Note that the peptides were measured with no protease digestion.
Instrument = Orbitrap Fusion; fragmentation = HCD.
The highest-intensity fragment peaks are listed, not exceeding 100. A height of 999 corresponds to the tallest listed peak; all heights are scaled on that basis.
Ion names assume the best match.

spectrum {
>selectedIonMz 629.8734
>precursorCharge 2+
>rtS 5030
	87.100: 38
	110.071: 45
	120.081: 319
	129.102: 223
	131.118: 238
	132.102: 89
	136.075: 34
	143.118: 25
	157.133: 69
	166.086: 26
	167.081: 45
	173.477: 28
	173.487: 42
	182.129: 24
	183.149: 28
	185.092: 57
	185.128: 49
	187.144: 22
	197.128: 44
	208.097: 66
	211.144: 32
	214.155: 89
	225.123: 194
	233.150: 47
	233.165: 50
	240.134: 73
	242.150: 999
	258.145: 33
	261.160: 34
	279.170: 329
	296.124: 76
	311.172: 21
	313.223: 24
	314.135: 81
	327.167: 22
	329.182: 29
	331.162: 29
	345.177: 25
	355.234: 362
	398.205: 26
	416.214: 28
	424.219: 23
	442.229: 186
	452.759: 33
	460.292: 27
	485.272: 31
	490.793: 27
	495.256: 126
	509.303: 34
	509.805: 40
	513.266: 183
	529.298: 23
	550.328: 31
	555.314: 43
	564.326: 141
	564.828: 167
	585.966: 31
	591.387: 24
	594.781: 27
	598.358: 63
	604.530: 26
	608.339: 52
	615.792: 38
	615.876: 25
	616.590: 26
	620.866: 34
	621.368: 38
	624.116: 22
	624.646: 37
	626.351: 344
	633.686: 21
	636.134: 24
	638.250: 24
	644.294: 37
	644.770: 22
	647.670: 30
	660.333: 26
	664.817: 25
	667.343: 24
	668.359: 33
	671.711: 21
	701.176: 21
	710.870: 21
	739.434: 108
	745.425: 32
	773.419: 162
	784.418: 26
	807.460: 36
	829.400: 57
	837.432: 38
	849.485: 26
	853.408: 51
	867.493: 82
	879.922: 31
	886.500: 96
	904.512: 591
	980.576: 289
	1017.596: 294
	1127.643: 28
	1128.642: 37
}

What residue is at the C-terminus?
It is leucine or isoleucine (L/I).

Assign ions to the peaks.
y(1) +L 132.102 | y(2) +F 279.170 | y(5) +KAI 591.387 | y(7) +SE 807.460 | y(8) +P 904.512 | y(8)^2 452.759 | y(9) +L 1017.596 | y(9)^2 509.303 | b(2) +IQ 242.150 | b(3) +L 355.234 | b(6) +PSE 668.359 | b(8) +KA 867.493 | b(9) +I 980.576 | b(9)^2 490.793 | b(10) +F 1127.643 | b(10)^2 564.326 | y(2)-H2O 261.160 | y(8)-H2O 886.500 | b(2)-NH3 225.123 | b(8)-H2O 849.485 | a(2) 214.155 | p-H2O^2 620.866 | internal AI-CO 157.133 | internal PS-H2O 167.081 | internal LP-CO 183.149 | internal PS 185.092 | internal AI 185.128 | internal LP 211.144 | internal EK-H2O 240.134 | internal EK 258.145 | internal PSE-H2O 296.124 | internal EKA-H2O 311.172 | internal KAI 313.223 | internal PSE 314.135 | internal SEK-H2O 327.167 | internal EKA 329.182 | internal SEK 345.177 | internal SEKA 416.214 | internal PSEK 442.229 | internal KAIF 460.292 | internal PSEKA 513.266 | internal PSEKAI 626.351 | imm(F) 120.081 | y(9)^2 M+1 509.805 | b(10)^2 M+1 564.828 | p-H2O^2 M+1 621.368 | b(10) M+1 1128.642

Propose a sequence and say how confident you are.
#1 IQLPSEKAIFL, 99%

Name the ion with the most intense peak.
The annotation at m/z 242.150 is b(2), which stands for the first 2 residues (IQ), charge 1+.

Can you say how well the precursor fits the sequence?
Theoretical m/z = 629.8739, thus error = -0.8 ppm.